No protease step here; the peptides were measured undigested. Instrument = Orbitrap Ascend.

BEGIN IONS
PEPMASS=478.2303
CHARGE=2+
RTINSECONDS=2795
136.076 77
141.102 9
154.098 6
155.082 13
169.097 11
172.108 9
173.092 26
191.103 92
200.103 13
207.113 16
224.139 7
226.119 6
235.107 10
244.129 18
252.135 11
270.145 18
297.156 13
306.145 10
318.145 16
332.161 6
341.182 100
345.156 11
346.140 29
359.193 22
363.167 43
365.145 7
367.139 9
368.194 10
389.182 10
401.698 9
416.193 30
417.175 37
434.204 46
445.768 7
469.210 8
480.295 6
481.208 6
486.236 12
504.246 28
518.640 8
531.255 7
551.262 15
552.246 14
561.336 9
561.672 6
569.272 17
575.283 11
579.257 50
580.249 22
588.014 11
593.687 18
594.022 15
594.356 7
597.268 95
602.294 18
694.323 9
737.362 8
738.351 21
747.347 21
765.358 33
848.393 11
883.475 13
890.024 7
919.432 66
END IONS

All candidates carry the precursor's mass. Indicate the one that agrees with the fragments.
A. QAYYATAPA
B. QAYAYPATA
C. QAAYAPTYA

The answer is B.

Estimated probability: 0.99
Ion assignments:
- 136.076: Imm-Y
- 141.102: int(PA-CO)
- 169.097: int(PA)
- 172.108: a2
- 173.092: y2-H2O
- 191.103: y2
- 200.103: b2
- 207.113: int(AY-CO)
- 235.107: int(AY)
- 244.129: y3-H2O
- 252.135: int(PAT-H2O)
- 270.145: int(PAT)
- 306.145: int(AYA)
- 332.161: int(AYP)
- 341.182: y4-H2O
- 345.156: b3-H2O
- 346.140: b3-NH3
- 359.193: y4
- 363.167: b3
- 416.193: b4-H2O
- 417.175: b4-NH3
- 434.204: b4
- 469.210: int(AYAY)
- 504.246: y5-H2O
- 569.272: a5
- 575.283: y6-H2O
- 579.257: b5-H2O
- 597.268: b5
- 694.323: b6
- 737.362: a7
- 738.351: y7-H2O
- 747.347: b7-H2O
- 765.358: b7
- 848.393: b8-H2O